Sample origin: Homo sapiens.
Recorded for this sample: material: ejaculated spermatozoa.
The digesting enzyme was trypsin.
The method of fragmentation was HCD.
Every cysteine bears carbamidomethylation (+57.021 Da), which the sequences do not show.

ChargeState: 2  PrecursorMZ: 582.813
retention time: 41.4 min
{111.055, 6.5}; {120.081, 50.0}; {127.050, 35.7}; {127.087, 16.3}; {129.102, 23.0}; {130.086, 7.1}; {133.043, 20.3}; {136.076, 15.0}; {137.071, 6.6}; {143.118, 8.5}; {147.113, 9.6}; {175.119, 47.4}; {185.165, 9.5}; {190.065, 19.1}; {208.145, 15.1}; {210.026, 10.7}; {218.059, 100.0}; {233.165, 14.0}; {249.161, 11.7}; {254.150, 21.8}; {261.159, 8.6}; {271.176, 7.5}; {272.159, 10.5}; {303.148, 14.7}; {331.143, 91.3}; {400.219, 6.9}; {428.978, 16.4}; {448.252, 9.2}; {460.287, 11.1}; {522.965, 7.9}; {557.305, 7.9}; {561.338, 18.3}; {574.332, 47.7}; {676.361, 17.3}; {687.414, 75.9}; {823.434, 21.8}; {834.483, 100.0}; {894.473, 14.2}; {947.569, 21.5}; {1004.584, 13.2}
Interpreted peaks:
175.119  y1 +R
460.287  y4 +TAL
574.332  y5 +N
687.414  y6 +L
834.483  y7 +F
947.569  y8 +L
1004.584  y9 +G
218.059  b2 +CG
331.143  b3 +L
271.176  y2-17
557.305  y5-17
133.043  a1
190.065  a2
303.148  a3
233.165  internal LF-28
261.159  internal LF
400.219  internal LNTA
120.081  F immonium
Possible identities:
1. CGLFLNTALR (prob. 0.99)
Chemical formula: C51H85N15O14S | Calculated monoisotopic mass: 1163.6121 Da | Matched intensity: 68% | Cleavages seen: 7 of 9 | Protein: Adenylate cyclase type 10 (ADCY10, Q96PN6) | Position in protein: 1530-1539 | Neutral mass: 1163.611 Da